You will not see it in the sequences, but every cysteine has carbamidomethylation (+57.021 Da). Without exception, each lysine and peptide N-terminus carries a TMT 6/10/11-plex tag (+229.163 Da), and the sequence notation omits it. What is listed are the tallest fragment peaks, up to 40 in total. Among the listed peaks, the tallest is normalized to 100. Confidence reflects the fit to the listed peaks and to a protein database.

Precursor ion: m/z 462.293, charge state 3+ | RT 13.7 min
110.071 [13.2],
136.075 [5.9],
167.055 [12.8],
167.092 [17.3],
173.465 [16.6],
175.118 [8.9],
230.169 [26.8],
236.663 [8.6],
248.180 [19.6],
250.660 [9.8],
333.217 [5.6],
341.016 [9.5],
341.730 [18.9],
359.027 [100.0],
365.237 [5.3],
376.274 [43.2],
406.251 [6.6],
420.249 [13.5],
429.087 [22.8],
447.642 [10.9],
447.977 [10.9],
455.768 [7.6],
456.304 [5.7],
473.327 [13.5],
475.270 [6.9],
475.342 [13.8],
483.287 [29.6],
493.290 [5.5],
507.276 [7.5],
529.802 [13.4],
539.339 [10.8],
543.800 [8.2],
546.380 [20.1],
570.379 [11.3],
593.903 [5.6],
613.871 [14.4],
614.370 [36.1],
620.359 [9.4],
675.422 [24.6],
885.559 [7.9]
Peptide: RNPIEAVK
Match confidence: confident
Calculated monoisotopic mass: 1383.8604 Da | Cleavages seen: 5 of 7 | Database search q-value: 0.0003 | Measured neutral mass: 1383.857 Da | Residues the ladder does not order: R1-N2, P3-I4
Ion assignments: 376.274 = y1, 475.342 = y2, 546.380 = y3, 675.422 = y4, 885.559 = y6, 250.660 = b2^2, 420.249 = b5^2, 455.768 = b6^2, 483.287 = b2-17, 230.169 = whole tag

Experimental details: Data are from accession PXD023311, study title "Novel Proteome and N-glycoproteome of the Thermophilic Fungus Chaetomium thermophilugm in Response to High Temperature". The sample was prepared from Thermochaetoides thermophila. Recorded for this sample: strain: CGMCC 3.17990; material: mycelium; medium: CCM medium; time: 3 days growth; temperature: 30, 50 and 55 °C mixed in one TMT set; fraction: 17. The digestion used trypsin. MS/MS on Q Exactive Plus, fragmentation by HCD.